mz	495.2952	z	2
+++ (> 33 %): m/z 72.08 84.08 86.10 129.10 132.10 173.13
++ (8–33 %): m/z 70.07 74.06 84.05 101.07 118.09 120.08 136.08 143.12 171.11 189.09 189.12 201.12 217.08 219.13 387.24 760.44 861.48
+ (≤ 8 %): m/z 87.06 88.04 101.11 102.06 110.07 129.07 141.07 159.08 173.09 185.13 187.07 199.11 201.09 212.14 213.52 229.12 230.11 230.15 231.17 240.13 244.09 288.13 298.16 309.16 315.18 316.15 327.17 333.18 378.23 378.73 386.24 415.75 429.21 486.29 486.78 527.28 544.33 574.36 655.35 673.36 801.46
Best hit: KTWKGSIGL
Assignment confidence: very high, 99%
Calculated monoisotopic mass: 988.5706 Da | Matched intensity: 39% | Cleavages seen: 6 of 8 | Organism: Homo sapiens | Measured neutral mass: 988.576 Da | Stretches of unproven order: G5-I7
What each peak is:
y1: 132.10
y2: 189.12
y6: 574.36
y7: 760.44
y8: 861.48
b2: 230.15
b4: 544.33
b7: 801.46
y2-H2O: 171.11
b2-H2O: 212.14
a1: 101.11
parent-H2O++: 486.29
parent-NH3++: 486.78
internal-KGSI: 386.24
imm T: 74.06
imm K-NH3: 84.08
imm L/I: 86.10

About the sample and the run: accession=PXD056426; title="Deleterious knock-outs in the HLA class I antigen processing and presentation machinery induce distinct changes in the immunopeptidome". The sample under study is from Homo sapiens. Was there a digestion step? No, the peptides were measured without protease treatment. How were the spectra acquired? On Q Exactive HF, using HCD.